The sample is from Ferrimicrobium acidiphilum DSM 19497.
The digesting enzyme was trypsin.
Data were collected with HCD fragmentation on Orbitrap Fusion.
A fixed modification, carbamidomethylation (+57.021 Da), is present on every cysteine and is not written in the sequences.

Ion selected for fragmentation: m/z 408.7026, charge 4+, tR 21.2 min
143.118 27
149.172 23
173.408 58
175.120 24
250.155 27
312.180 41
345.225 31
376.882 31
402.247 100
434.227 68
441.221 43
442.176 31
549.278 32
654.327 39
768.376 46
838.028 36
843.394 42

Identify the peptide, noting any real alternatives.
GRFSTSEVNNVEHR
Confidence: 99%

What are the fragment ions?
175.120 = y1, 312.180 = y2, 441.221 = y3, 654.327 = y5, 768.376 = y6, 434.227 = y7^2, 549.278 = b5

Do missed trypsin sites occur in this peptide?
Yes, 1: after R2.

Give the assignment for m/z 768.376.
The peak at m/z 768.376 is assigned to y6, which represents the last 6 residues (NNVEHR), charge 1+.